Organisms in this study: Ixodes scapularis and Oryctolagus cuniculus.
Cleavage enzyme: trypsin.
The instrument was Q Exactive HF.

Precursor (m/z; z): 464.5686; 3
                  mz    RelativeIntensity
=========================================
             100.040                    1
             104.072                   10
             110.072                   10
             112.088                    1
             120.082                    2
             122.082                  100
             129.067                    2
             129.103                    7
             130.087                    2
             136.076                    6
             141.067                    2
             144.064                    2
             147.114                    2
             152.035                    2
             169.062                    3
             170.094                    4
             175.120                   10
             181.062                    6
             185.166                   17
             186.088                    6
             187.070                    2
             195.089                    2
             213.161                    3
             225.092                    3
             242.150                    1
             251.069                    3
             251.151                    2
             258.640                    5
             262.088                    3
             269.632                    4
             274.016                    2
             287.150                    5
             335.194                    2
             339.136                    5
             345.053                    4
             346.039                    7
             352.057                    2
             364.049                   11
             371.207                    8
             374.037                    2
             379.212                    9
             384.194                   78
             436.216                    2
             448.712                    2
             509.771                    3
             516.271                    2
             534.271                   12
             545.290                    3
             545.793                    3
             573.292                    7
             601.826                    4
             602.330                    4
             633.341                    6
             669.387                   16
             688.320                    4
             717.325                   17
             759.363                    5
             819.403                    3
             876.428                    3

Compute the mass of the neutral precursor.
With 1.00728 as the proton mass, (m/z − 1.00728) × 3 = 1390.684 Da.

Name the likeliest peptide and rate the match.
RVDYVADGHGFR
Posterior probability: 0.99

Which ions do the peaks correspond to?
imm(H) (110.072) | imm(R-NH3) (112.088) | imm(F) (120.082) | imm(Y) (136.076) | y1 (175.120) | y4++ (258.640) | y5++ (287.150) | b3 (371.207) | y3 (379.212) | y4 (516.271) | b4 (534.271) | y5 (573.292) | b5 (633.341) | y6 (688.320) | y7 (759.363) | b7 (819.403) | b8 (876.428)

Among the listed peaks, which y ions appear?
y1, y3, y4, y5, y6 and y7.

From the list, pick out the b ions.
b3, b4, b5, b7 and b8.